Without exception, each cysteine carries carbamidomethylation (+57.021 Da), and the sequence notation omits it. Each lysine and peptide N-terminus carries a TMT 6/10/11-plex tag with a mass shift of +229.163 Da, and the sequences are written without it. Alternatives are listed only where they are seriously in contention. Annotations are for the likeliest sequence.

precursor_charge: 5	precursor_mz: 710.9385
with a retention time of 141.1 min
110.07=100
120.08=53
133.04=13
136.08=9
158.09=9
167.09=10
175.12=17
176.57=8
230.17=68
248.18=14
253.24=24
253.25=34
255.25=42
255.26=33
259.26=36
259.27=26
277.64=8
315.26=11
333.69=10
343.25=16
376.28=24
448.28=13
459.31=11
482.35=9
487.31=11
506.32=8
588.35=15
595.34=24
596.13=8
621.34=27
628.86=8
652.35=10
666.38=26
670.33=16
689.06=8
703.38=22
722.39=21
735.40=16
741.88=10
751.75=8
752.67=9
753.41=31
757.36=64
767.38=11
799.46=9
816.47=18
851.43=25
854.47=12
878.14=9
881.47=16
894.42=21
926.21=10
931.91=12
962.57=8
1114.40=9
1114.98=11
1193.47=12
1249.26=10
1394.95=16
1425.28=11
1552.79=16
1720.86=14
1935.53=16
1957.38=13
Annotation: y1 (175.12) | y5 (670.33) | y6 (757.36) | y7 (894.42) | b1 (343.25) | b2 (506.32) | b3 (621.34) | b4 (722.39) | b5 (851.43) | b11^2+ (854.47) | y1-NH3 (158.09) | a1 (315.26) | H immonium (110.07) | F immonium (120.08) | C(cam) immonium (133.04) | Y immonium (136.08) | whole tag (230.17)
Likeliest peptide: IYDTELEKAEGHGDFADFCHSFNFSR - 0.90
Formula: C153[13C]8H230N38[15N]2O49S
Monoisotopic mass: 3549.6665 Da
Error: -2.9 ppm
Explained intensity: 40%
Cleavages seen: 10 of 25
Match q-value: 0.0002
Order taken from the database: L6-G11, H12-C19, F22-S25

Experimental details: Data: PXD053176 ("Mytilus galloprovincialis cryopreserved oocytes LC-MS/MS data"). The sample is from Mytilus galloprovincialis. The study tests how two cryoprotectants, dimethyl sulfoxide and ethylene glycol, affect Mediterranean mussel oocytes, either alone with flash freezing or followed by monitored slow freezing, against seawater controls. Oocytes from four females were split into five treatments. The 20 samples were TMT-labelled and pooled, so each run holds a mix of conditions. Sample details: material: oocytes; multiplexed conditions: seawater control, DMSO 1.5 M, ethylene glycol 1.5 M, each cryoprotectant with flash freezing or monitored slow freezing; fraction: 5. Protease for the digest: trypsin. Mass spectrometer used: LTQ Orbitrap Elite.